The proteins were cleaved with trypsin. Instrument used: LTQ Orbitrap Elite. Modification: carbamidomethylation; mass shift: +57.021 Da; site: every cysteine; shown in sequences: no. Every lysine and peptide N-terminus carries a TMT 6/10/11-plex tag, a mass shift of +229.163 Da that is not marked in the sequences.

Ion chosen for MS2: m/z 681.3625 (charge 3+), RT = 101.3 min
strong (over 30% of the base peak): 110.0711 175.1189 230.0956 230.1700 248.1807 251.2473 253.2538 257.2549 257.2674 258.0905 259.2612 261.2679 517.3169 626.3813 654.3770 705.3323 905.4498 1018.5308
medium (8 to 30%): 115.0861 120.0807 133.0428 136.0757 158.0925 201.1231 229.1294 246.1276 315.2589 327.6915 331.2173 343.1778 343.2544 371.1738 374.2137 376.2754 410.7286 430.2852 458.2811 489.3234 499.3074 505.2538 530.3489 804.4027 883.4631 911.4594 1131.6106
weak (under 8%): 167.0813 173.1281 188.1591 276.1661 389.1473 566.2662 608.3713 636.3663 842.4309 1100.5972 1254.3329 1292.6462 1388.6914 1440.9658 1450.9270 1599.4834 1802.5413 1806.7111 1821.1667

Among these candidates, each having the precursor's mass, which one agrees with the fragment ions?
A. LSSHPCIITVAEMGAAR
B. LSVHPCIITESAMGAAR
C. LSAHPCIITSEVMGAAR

Pick A, LSSHPCIITVAEMGAAR.

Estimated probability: 0.99
Peak annotations:
* 110.0711 = imm(H)
* 133.0428 = imm(C(cam))
* 158.0925 = y(1)-NH3
* 173.1281 = int(TV-CO)
* 175.1189 = y(1)
* 201.1231 = int(TV)
* 229.1294 = y(2)-NH3
* 230.0956 = int(PC-CO)
* 230.1700 = cleaved tag
* 258.0905 = int(PC)
* 315.2589 = a(1)
* 327.6915 = b(4)++
* 343.2544 = b(1)
* 371.1738 = int(PCI)
* 374.2137 = y(4)
* 389.1473 = int(AEMG)
* 430.2852 = b(2)
* 489.3234 = a(3)
* 499.3074 = b(3)-H2O
* 505.2538 = y(5)
* 517.3169 = b(3)
* 626.3813 = a(4)
* 636.3663 = b(4)-H2O
* 654.3770 = b(4)
* 705.3323 = y(7)
* 804.4027 = y(8)
* 883.4631 = a(6)
* 905.4498 = y(9)
* 911.4594 = b(6)
* 1018.5308 = y(10)
* 1131.6106 = y(11)
* 1388.6914 = y(13)